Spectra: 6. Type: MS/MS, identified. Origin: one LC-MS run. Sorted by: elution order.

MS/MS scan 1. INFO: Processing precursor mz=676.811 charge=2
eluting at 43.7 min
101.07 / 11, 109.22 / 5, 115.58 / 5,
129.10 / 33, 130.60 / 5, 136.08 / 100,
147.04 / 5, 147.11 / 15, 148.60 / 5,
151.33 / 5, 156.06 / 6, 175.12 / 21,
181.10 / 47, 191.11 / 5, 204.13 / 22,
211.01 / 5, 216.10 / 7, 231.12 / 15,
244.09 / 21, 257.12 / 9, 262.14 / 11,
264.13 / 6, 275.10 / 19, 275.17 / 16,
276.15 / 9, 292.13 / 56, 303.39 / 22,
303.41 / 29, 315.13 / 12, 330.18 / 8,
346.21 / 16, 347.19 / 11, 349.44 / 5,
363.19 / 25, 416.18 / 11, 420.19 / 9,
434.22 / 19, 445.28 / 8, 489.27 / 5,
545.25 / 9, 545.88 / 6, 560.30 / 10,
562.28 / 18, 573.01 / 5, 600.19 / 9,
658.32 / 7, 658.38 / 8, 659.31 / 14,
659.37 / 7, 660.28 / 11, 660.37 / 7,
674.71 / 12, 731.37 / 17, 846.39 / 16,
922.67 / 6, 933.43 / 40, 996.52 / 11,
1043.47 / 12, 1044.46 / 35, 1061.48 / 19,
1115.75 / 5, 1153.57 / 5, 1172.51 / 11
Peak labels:
- immonium Q, 101.07
- y1-H2O+, 129.10
- immonium Y, 136.08
- y1+, 147.11
- y2+, 204.13
- QS internal, 216.10
- QQ internal, 257.12
- a2+, 264.13
- b2-NH3+, 275.10
- y3+, 275.17
- b2+, 292.13
- y4+, 346.21
- b3+, 420.19
- y5+, 445.28
- y6+, 560.30
- y8+, 731.37
- y9+, 846.39
- y10+, 933.43
- y11-H2O+, 1043.47
- y11-NH3+, 1044.46
- y11+, 1061.48
- y12-NH3+, 1172.51
Match: YQQSN(deam)GNDVAAGK (prob. 0.98)

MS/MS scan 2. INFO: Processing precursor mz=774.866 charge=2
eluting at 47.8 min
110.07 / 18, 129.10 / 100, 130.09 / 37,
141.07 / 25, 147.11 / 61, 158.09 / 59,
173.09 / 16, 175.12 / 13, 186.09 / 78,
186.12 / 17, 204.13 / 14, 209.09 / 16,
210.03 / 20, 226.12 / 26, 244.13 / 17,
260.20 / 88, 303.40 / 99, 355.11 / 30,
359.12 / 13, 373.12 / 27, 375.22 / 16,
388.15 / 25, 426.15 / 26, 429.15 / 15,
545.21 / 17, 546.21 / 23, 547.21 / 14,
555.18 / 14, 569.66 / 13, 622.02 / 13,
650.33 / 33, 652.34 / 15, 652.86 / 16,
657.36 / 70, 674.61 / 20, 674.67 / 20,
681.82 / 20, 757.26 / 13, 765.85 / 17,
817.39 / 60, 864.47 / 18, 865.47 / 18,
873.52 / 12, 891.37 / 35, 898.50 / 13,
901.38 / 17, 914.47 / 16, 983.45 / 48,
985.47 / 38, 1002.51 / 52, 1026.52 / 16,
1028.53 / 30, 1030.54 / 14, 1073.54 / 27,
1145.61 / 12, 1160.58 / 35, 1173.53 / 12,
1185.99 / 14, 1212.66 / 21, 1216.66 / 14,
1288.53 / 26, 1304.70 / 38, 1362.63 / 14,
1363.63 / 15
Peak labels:
- y1-H2O+, 129.10
- y1-NH3+, 130.09
- y1+, 147.11
- a2+, 158.09
- b2+, 186.09
- GK internal, 186.12
- y2+, 260.20
- y3+, 375.22
- b4+, 388.15
- y6+, 657.36
- y13++, 681.82
- parent-NH3++, 765.85
- y7+, 817.39
- b9+, 891.37
- y9+, 1002.51
- y10+, 1073.54
- y11+, 1160.58
- b13+, 1288.53
- y13+, 1362.63
- y13+ M+1, 1363.63
Match: NASDSAGKC(cam)PANDLK at M+1 (prob. 0.99)

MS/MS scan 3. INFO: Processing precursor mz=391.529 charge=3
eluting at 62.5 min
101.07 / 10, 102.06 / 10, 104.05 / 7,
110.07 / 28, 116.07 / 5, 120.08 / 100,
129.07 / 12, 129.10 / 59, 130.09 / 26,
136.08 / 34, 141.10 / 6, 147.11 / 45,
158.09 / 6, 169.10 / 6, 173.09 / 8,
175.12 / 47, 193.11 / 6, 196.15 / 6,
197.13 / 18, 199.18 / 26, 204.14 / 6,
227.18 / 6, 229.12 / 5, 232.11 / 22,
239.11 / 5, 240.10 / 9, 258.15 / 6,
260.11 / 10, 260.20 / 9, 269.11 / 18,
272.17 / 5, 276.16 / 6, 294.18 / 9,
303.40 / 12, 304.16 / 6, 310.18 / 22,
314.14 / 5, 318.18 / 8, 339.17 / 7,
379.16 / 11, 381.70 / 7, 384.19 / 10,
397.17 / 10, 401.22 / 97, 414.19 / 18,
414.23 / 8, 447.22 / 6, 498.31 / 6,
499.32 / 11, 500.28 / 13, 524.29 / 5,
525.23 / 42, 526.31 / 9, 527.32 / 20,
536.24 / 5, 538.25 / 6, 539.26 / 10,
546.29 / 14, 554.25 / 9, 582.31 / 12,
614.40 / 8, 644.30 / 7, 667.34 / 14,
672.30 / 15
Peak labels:
- immonium Q, 101.07
- immonium E, 102.06
- immonium M, 104.05
- immonium H, 110.07
- immonium F, 120.08
- y1-NH3+, 158.09
- y1+, 175.12
- VP internal, 197.13
- MQ-CO internal, 232.11
- MQ internal, 260.11
- b2+, 269.11
- y2+, 304.16
- b3-H2O+, 379.16
- y3-NH3+, 384.19
- b3+, 397.17
- y3+, 401.22
- y4+, 500.28
- b4+, 525.23
- a5+, 644.30
- b5+, 672.30
Match: HMQQFVPER at M+1 (prob. 0.99)

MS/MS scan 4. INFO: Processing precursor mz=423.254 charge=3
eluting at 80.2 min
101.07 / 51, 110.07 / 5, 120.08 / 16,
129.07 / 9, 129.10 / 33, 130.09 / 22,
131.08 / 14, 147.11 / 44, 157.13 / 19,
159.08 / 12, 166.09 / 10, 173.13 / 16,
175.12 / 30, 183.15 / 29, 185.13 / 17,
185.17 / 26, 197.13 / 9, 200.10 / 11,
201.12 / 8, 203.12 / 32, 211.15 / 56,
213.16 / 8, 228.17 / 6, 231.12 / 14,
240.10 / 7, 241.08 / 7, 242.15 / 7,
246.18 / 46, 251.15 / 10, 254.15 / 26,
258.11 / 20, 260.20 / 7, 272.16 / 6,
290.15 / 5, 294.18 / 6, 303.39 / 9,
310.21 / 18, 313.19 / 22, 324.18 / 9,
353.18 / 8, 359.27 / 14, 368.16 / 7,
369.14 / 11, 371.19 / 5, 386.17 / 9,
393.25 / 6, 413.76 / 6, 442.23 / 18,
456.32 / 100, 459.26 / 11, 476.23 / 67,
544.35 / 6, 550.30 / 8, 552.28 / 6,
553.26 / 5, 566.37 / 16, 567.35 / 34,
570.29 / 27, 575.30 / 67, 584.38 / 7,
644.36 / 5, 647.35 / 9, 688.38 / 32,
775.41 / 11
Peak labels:
- immonium Q, 101.07
- y1-H2O+, 129.10
- y1-NH3+, 130.09
- y1+, 147.11
- a2+, 157.13
- b2+, 185.13
- y2-H2O+, 228.17
- y2+, 246.18
- PLV internal, 310.21
- b3+, 313.19
- EQI-H2O internal, 353.18
- y3+, 359.27
- QEQ-H2O internal, 368.16
- EQI internal, 371.19
- QEQ internal, 386.17
- b4+, 442.23
- y4+, 456.32
- b5-H2O+, 552.28
- b5-NH3+, 553.26
- y5-NH3+, 567.35
- b5+, 570.29
- y5+, 584.38
Match: LAQEQIQPLVK at M+1 (prob. 0.99)

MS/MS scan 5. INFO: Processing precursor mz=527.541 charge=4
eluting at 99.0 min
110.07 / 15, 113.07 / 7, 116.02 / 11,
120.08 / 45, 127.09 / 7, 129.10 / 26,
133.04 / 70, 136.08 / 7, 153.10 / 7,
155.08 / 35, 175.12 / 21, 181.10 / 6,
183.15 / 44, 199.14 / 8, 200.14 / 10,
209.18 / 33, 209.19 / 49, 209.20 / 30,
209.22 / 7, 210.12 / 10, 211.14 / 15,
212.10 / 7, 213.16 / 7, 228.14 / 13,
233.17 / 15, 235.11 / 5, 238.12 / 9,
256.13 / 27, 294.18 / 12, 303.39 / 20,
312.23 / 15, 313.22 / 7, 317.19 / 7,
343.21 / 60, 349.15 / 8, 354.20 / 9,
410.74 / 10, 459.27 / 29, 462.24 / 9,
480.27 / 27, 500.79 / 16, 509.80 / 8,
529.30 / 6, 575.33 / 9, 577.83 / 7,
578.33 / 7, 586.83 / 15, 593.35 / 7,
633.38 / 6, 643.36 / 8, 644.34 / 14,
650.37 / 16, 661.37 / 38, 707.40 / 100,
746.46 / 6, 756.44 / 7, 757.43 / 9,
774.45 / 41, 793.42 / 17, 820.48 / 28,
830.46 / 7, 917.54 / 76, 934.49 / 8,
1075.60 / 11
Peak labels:
- immonium H, 110.07
- immonium F, 120.08
- PG-CO internal, 127.09
- immonium C(cam), 133.04
- PG internal, 155.08
- y1+, 175.12
- PI-CO internal, 183.15
- b2+, 200.14
- PI internal, 211.14
- LN internal, 228.14
- SF internal, 235.11
- PGT-H2O internal, 238.12
- PGT internal, 256.13
- b3+, 313.22
- y3+, 343.21
- NSF internal, 349.15
- y7++, 354.20
- y8++, 410.74
- y9++, 459.27
- LNSF internal, 462.24
- y4+, 480.27
- y10-H2O++, 500.79
- y10++, 509.80
- y11-H2O++, 529.30
- PIGGLH internal, 575.33
- y12-H2O++, 577.83
- y12-H2O++ M+1, 578.33
- y12++, 586.83
- y5+, 593.35
- a6+, 633.38
- b6-H2O+, 643.36
- b6-NH3+, 644.34
- y6+, 650.37
- b6+, 661.37
- y7+, 707.40
- a7+, 746.46
- b7-H2O+, 756.44
- b7-NH3+, 757.43
- b7+, 774.45
- y8+, 820.48
- y9+, 917.54
- b8+, 934.49
- y11+, 1075.60
Match: AKLNSFIC(cam)PGTPIGGLHPAR at M+1 (prob. 0.98)

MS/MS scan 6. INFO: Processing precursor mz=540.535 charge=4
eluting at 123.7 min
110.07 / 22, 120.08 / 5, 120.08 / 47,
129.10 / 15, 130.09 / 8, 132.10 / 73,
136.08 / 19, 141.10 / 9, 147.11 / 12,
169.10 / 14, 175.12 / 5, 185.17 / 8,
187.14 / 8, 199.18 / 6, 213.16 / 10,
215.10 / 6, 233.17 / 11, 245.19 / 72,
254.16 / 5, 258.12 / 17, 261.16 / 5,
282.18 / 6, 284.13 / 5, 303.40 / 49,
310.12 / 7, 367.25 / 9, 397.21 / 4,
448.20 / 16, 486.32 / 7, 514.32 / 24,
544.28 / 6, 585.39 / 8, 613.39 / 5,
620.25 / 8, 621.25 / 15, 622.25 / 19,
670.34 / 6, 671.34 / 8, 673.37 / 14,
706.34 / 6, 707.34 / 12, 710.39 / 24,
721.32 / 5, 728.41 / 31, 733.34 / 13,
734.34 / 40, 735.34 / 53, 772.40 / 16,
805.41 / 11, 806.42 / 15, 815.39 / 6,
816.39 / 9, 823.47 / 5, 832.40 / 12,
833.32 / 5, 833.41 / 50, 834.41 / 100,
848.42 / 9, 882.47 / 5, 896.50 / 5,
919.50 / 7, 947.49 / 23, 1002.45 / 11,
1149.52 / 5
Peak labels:
- immonium H, 110.07
- immonium F, 120.08
- y1-H2O+, 129.10
- y1-NH3+, 130.09
- immonium Y, 136.08
- y1+, 147.11
- b3-H2O++, 175.12
- b2+, 254.16
- PAL internal, 282.18
- DPA internal, 284.13
- b3+, 367.25
- DPAL internal, 397.21
- a4+, 486.32
- b4+, 514.32
- PALFD internal, 544.28
- a5+, 585.39
- b5+, 613.39
- b17+++, 671.34
- y12-NH3++, 707.34
- b6+, 728.41
- y6+, 772.40
- b8+, 896.50
- y8+, 1002.45
- y9+, 1149.52
Match: RPLFVDPALFDDPEHYVK at M+1 (prob. 0.99)

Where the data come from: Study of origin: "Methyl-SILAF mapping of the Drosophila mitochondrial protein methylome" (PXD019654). Sample from Drosophila melanogaster. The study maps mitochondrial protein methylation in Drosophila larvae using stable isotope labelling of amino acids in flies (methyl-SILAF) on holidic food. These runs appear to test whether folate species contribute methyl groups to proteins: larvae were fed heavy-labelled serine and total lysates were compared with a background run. Digestion protease: trypsin. Precursor fragmentation: HCD.